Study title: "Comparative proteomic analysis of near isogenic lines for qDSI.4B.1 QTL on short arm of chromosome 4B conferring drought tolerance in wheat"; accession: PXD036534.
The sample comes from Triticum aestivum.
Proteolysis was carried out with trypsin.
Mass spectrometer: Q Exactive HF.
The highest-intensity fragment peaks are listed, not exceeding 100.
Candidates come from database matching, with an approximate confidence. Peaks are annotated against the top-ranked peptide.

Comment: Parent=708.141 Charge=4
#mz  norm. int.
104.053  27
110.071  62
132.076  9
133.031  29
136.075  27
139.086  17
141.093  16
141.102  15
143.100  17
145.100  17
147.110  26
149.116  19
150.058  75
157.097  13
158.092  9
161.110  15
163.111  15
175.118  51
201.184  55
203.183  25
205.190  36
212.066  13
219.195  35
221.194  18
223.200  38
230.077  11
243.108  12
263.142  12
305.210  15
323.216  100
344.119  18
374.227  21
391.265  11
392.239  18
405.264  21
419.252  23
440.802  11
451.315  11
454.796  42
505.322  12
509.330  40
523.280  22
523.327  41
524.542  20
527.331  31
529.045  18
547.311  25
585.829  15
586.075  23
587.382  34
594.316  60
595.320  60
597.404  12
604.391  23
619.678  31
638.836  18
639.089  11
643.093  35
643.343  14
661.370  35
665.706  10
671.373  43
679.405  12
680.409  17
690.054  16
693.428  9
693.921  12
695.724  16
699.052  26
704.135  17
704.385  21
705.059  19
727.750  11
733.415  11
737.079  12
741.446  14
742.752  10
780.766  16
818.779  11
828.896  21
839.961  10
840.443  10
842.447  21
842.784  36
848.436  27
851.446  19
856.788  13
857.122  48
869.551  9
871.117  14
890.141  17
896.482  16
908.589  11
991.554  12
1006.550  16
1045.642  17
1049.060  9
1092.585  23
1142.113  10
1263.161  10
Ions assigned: imm Y = 136.075 | y1-NH3 = 158.092 | y1 = 175.118 | tag ion = 305.210 | a1 = 391.265 | b1 = 419.252 | y5 = 527.331 | b2 = 547.311 | y8²⁺ = 587.382 | y14³⁺ = 661.370 | y10²⁺ = 693.428 | b4 = 733.415 | b11²⁺ = 828.896 | b5 = 848.436 | y14²⁺ = 991.554 | y15²⁺ = 1049.060 | y16²⁺ = 1092.585 | y17²⁺ = 1142.113
Candidate sequences:
#1 [iTRAQ8plex]-NQVSDNYYRPDLTK[iTRAQ8plex]PALAR 99%
Modified residues: an iTRAQ 8-plex tag on the N-terminus and an iTRAQ 8-plex tag on K14 | Molecular formula: C111[13C]14H201N35[15N]2O37 | Monoisotopic mass: 2828.5394 Da | Intensity explained: 17% | Observed mass: 2828.535 Da | Residues whose order the peaks leave open: N6-R9, P10-D11, L12-K14, P15-A18